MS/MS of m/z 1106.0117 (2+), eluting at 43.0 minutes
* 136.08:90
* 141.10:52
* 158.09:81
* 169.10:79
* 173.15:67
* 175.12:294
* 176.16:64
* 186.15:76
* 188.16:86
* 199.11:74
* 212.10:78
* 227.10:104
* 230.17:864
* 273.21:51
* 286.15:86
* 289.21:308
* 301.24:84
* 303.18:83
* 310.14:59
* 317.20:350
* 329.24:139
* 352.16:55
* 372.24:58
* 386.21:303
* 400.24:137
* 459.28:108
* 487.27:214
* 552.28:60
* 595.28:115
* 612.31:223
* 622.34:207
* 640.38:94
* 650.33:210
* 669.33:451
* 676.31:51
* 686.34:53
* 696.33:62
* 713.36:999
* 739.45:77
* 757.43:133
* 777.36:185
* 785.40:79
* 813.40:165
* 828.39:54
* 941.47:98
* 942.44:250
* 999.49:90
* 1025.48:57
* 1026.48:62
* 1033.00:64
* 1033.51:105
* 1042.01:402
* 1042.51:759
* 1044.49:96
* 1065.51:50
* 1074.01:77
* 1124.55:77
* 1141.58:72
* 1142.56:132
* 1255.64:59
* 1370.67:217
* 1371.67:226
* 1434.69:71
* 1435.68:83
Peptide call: [+229.1629]-SM[+15.9949]SYYETVLDTPEM[+15.9949]QR (prob. 90%)
Elemental formula: C91[13C]4H148N21[15N]O34S2
Error: +0.6 ppm
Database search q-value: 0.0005
Observed mass: 2210.009 Da
Residues whose order the peaks leave open: M2-D10, P12-M14
Annotation: 136.08 is Imm-Y; 158.09 is y_1-NH3; 175.12 is y_1; 230.17 is tag ion; 286.15 is y_2-NH3; 289.21 is a_1; 303.18 is y_2; 317.20 is b_1; 386.21 is y_3-CH4SO; 400.24 is b_2-CH4SO; 487.27 is b_3-CH4SO; 612.31 is y_5-CH4SO; 650.33 is b_4-CH4SO; 676.31 is y_5; 696.33 is b_4-H2O; 713.36 is y_6-CH4SO; 777.36 is y_6; 813.40 is b_5-CH4SO; 828.39 is y_7-CH4SO; 941.47 is y_8-CH4SO; 942.44 is b_6-CH4SO; 1074.01 is p-CH4SO++; 1141.58 is y_10-CH4SO; 1255.64 is b_9-CH4SO; 1370.67 is b_10-CH4SO; 1371.67 is b_10-CH4SO M+1

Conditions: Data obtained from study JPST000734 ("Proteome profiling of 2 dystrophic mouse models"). The sample was prepared from Mus musculus. Sample conditions: strain: C57BL/6 background; material: tibialis anterior muscle; health: mixed: healthy and Duchenne muscular dystrophy models; time: 80 weeks of age; multiplexed genotypes: wild type, mdx, mdx52 (3 mice each); fraction: IEF fraction 24. Proteins were digested with trypsin. Peptides were fragmented with HCD and the spectra were recorded on Q Exactive.